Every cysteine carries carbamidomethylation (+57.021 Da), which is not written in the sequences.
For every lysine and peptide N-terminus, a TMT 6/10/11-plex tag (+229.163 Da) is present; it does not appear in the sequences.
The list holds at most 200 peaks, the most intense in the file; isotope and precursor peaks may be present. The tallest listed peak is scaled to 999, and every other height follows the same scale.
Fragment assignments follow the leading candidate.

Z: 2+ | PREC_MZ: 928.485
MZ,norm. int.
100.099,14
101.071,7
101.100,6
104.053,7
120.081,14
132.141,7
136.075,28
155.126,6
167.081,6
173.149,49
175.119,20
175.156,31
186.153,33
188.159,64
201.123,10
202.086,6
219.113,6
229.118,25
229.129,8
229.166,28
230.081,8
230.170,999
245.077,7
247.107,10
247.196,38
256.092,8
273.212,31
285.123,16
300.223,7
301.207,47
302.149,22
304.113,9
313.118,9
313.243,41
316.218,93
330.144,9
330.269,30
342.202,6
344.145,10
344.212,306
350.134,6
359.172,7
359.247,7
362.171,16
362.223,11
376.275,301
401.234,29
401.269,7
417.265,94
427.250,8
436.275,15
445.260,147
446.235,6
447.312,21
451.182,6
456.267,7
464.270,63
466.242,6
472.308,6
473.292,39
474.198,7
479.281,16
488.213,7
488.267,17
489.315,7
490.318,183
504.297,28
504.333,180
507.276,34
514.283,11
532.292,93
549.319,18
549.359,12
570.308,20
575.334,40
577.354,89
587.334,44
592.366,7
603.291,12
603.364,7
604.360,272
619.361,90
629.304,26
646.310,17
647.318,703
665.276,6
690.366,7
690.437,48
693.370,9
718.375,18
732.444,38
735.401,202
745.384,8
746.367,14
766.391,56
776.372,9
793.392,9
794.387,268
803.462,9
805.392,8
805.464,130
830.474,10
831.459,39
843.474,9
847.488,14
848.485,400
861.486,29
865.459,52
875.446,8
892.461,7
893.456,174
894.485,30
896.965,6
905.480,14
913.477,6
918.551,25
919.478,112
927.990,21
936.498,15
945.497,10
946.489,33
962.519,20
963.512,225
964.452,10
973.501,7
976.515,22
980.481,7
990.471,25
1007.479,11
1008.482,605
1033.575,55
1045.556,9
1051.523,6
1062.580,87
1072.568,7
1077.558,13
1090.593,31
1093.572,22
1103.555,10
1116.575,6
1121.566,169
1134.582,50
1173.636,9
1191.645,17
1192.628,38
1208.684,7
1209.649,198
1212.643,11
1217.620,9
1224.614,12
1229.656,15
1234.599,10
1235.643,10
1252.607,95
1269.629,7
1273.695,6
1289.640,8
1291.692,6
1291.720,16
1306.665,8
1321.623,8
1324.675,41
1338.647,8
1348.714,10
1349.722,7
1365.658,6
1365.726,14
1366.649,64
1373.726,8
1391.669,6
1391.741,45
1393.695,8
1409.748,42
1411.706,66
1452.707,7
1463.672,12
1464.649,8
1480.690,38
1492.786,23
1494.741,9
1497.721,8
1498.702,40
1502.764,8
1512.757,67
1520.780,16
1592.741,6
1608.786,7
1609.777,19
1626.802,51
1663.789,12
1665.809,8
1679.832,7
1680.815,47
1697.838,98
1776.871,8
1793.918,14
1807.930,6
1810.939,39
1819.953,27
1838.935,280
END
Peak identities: cleaved tag = 230.170, b4 = 647.318, b7 = 1008.482, y5 = 848.485, b1 = 344.212, y1 = 376.275, y3 = 604.360, b5 = 794.387, y6 = 963.512, y4 = 735.401, y8 = 1209.649, y2 = 490.318, b6 = 893.456, b8 = 1121.566, b2 = 445.260, prec-H2O++ = 919.478, b9 = 1252.607, a2 = 417.265, a1 = 316.218, b3 = 532.292, y7 = 1062.580, y11 = 1512.757, y10 = 1411.706, b10 = 1366.649, a5 = 766.391, a6 = 865.459, y3-NH3 = 587.334, y9 = 1324.675, y2-NH3 = 473.292, y5-NH3 = 831.459, b11 = 1480.690, y8-NH3 = 1192.628, y6-NH3 = 946.489, a3 = 504.297, b4-H2O = 629.304, b7-H2O = 990.471, DL internal = 229.118, a8 = 1093.572, y4-NH3 = 718.375, y8-H2O = 1191.645, DFV internal = 362.171, F immonium = 120.081, b11-NH3 = 1463.672, a9 = 1224.614, b3-H2O = 514.283, b8-H2O = 1103.555, DL-CO internal = 201.123, y6-H2O = 945.497, b9-H2O = 1234.599, b5-H2O = 776.372, y7-NH3 = 1045.556, TSD internal = 304.113, y11-H2O = 1494.741, y9-H2O = 1306.665, b6-H2O = 875.446, b2-H2O = 427.250, a10 = 1338.647, y10-H2O = 1393.695, LMN internal = 359.172, a7 = 980.481, y1-NH3 = 359.247, DLMN internal = 474.198, M immonium = 104.053, TSDF internal = 451.182, y2-H2O = 472.308, SDF internal = 350.134
Putative peptide: NTSDFVDLMNNK (confident, 99%)
Modified residues: only the fixed ones; Molecular formula: C74[13C]8H132N18[15N]2O26S; Bond coverage: 11 of 11; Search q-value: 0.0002; Order not fixed by the main ion series: none

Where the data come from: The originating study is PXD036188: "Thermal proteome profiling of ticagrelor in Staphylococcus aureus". The specimen is from Staphylococcus aureus. Sample details: tmt mix: ticagrelor doses and temperatures (2D thermal proteome profiling). Proteolysis was carried out with trypsin. MS instrument: Q Exactive.